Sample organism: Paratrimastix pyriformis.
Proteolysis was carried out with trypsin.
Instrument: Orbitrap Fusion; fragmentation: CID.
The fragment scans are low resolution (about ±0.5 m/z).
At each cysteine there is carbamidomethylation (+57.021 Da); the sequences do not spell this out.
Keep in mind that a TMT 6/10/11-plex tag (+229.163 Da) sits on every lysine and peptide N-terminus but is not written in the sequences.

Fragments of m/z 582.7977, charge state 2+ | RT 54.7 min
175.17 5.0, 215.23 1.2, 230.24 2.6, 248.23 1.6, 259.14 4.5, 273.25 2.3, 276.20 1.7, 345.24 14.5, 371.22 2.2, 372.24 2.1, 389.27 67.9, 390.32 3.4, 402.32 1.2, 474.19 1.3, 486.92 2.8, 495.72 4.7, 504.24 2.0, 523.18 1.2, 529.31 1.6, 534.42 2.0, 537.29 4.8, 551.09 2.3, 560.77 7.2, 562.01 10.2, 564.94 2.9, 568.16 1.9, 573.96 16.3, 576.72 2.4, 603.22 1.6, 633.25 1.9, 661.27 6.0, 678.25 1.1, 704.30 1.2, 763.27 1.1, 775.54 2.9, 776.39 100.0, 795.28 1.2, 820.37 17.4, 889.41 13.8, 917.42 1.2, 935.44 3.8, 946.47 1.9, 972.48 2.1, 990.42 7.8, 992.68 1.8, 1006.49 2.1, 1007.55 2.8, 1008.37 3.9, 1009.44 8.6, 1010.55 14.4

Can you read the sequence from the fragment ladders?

The precursor at m/z 582.7977, charge 2+, has a neutral mass of 1163.581 Da.

y ladder, read from the C-terminal end, beginning with water plus a proton (19.018):
y1 175.17: +156.15 = R
y3 389.27: +214.10 = maybe D + V, or L/I + T; order not shown
y? 820.37: +431.10 = an unread stretch
Mass difference, last y ion to MH+: 344.22 = D with the terminal +229.16

b ladder (N-terminus first), start = proton (1.007):
b1 345.24: +344.23 = D with the terminal +229.16
b? 661.27: +316.03 = maybe C(+57.02) + R; order not shown
b? 776.39: +115.12 = D
b? 889.41: +113.02 = L/I
b? 990.42: +101.01 = T
Going from the last b ion to the whole peptide (MH+ minus water): 156.16 = R

The steps fix D<gap 316.03>DLTR, where a mass stands for residues that they leave open. Mass does not tell L from I, so L stands for either.

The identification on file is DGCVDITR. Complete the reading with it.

316.03 = GC[+57.0215]V (calculated 316.121)
Its calculated mass is 1163.581 Da, and the precursor gives 1163.581.

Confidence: almost certain
Interpreted peaks: 175.17 = y1; 389.27 = y3; 820.37 = y7; 345.24 = b1; 661.27 = b4; 776.39 = b5; 889.41 = b6; 990.42 = b7; 259.14 = y2-NH3; 371.22 = y3-H2O; 972.48 = b7-H2O; 573.96 = p-H2O++; 390.32 = y3 isotope